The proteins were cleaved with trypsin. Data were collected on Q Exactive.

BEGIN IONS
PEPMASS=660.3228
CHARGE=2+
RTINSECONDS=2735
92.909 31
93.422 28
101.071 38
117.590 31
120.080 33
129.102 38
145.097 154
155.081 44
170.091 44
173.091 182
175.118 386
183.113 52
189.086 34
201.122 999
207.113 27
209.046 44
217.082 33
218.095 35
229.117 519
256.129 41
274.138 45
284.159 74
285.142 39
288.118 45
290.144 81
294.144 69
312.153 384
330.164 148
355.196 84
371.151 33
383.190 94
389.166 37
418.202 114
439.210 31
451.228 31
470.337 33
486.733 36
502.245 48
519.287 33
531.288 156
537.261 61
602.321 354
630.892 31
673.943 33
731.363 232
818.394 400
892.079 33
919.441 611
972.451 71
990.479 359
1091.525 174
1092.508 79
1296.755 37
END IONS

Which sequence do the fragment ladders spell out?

Precursor (2+) at m/z 660.3228: neutral mass 1318.631 Da.

Start at 19.018 (water plus a proton) and follow the y series from the C-terminus:
y1 175.118: +156.100 = R
y2 290.144: +115.026 = D
y3 418.202: +128.058 = Q
y4 531.288: +113.086 = L/I
y5 602.321: +71.033 = A
y6 731.363: +129.042 = E
y7 818.394: +87.031 = S
y8 919.441: +101.047 = T
y9 990.479: +71.038 = A
y10 1091.525: +101.046 = T
Last y -> MH+ (whole peptide): 228.11 = a gap that fits D + L/I, or E + V (order open)

Series: b; read from: N-terminus; start: a proton (1.007):
b2 229.117: +228.110 = a gap that fits D + L/I, or E + V, or M + P (order open)
b3 330.164: +101.047 = T
b5 502.245: +172.081 = a gap that fits A + T (order open)

That gives (228.110 Da)TATSEALQDR; these steps do not settle the rest. Read L as L or I.

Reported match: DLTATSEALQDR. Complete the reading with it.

DL weighs 228.111, for the gap of 228.110.
Peptide mass: 1318.636 Da (calculated).

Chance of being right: 99%
Marked peaks: 201.122 [a2]; 919.441 [y8]; 229.117 [b2]; 818.394 [y7]; 175.118 [y1]; 312.153 [b3-H2O]; 990.479 [y9]; 602.321 [y5]; 731.363 [y6]; 173.091 [int TA]; 1091.525 [y10]; 531.288 [y4]; 145.097 [int TA-CO]; 330.164 [b3]; 418.202 [y3]; 383.190 [b4-H2O]; 290.144 [y2]; 537.261 [y10-H2O^2]; 502.245 [b5]; 288.118 [int SEA]; 274.138 [int TAT]; 155.081 [int TA-H2O]; 256.129 [int TAT-H2O]; 101.071 [imm(Q)]; 389.166 [int ATSE]; 486.733 [y9-H2O^2]; 189.086 [int TS]; 217.082 [int SE]